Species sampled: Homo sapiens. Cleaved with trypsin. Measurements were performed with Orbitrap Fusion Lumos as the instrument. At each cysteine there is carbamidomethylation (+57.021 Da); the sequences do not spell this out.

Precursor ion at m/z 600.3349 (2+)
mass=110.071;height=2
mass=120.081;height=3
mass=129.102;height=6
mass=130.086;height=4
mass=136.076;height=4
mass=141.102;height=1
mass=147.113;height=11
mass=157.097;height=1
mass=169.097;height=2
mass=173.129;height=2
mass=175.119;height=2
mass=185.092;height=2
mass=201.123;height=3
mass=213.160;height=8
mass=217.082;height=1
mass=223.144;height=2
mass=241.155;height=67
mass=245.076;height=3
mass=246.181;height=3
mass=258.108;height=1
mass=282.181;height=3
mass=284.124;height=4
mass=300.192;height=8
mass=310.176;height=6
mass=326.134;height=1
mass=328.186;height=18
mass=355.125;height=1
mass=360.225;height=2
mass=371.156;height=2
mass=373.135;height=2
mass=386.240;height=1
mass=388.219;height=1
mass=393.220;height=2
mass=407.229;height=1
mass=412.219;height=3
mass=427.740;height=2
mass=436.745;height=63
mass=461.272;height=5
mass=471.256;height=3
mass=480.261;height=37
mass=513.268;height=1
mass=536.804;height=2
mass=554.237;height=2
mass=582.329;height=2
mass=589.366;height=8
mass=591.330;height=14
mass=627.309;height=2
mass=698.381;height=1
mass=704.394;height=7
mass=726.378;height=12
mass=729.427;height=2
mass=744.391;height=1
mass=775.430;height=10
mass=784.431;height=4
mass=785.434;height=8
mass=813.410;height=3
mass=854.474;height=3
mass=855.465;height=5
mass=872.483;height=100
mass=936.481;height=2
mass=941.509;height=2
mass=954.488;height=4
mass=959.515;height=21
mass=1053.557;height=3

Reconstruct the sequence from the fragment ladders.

With m/z 600.3349 and charge 2+, the precursor has a neutral mass of 1198.655 Da.

y-ion ladder, read starting at the C-terminus, from H2O plus a proton (19.018):
y1 147.113: +128.095 = K
y2 246.181: +99.068 = V
y3 360.225: +114.044 = N
y4 461.272: +101.047 = T
y5 589.366: +128.094 = K
y6 704.394: +115.028 = D
y7 775.430: +71.036 = A
y8 872.483: +97.053 = P
y9 959.515: +87.032 = S
MH+ - last y ion: 240.15 = a gap, not read here

The b series is read from the N-terminus and starts from a proton (1.007):
b(n) 241.155: +240.148 = a gap, not read here
b(n) 328.186: +87.031 = S
b(n) 954.488: +626.302 = a gap, not read here
b(n) 1053.557: +99.069 = V
Beyond the last b ion, up to the whole peptide (MH+, less water): 128.09 = K

The steps fix [240.148]SPADKTNVK, where a mass stands for residues that they leave open.

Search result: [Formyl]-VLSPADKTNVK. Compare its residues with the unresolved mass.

[Formyl]-VL accounts for the 240.148 gap (calc. 240.147).
Total: 1198.656 Da calculated, 1198.655 Da from the precursor.

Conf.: good, 85%
Peak identities:
y8: 872.483
b2: 241.155
y8++: 436.745
y9++: 480.261
y9: 959.515
b3: 328.186
precursor-H2O++: 591.330
y1: 147.113
y7: 775.430
a2: 213.160
a3: 300.192
y5: 589.366
y6: 704.394
y1-H2O: 129.102
b3-H2O: 310.176
y4: 461.272
b9: 954.488
internal PAD: 284.124
y1-NH3: 130.086
y8-H2O: 854.474
internal LS: 201.123
y2: 246.181
internal PADK: 412.219
y9-H2O++: 471.256
b10: 1053.557
y8-H2O++: 427.740
internal PA: 169.097
y3: 360.225
y10++: 536.804
internal SP: 185.092
internal PADKTN: 627.309
y9-H2O: 941.509
internal SPAD: 371.156
b9-H2O: 936.481
b2-H2O: 223.144
internal LS-CO: 173.129
internal PA-CO: 141.102
internal PADKT: 513.268
b4-H2O: 407.229
internal SP-CO: 157.097
y7++: 388.219